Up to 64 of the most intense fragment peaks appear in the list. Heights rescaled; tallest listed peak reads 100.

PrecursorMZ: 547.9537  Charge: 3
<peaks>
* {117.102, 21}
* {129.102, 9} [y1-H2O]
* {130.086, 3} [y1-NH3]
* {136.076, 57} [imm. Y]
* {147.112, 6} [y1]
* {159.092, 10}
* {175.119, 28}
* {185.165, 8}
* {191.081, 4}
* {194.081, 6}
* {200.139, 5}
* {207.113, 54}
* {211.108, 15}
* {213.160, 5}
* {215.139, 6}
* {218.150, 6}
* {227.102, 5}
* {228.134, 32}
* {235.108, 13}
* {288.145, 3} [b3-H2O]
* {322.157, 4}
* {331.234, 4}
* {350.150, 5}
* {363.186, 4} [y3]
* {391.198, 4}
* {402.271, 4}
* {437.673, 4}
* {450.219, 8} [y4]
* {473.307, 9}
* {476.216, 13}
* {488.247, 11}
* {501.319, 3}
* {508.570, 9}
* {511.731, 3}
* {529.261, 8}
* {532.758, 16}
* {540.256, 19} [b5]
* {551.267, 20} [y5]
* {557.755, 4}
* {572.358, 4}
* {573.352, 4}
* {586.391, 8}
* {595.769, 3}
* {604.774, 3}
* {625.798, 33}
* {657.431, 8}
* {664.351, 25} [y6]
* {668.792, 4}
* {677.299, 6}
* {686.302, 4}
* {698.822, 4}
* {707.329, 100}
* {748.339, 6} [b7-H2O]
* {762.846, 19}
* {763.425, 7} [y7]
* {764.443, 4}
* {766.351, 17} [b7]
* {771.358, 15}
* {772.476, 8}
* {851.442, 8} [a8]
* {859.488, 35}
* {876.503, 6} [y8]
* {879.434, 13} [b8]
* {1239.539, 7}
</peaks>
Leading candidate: HPAAYPELVITSSEK (confidence 99%)
Modified residues: none | Formula: C74H116N18O24 | Calculated mass: 1640.8410 Da | Error: -1.0 ppm | Cleavages seen: 8 of 14 | From protein: Probable GTP-binding protein EngB (engB, A1B0E6) | Protein positions: 187-201 | Precursor neutral mass: 1640.839 Da

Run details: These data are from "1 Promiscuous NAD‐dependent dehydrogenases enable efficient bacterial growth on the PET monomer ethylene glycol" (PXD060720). organism=Paracoccus denitrificans SD1. Sample details: material: cells. Protease used: trypsin. Spectra were recorded on Orbitrap Exploris 480 using HCD fragmentation.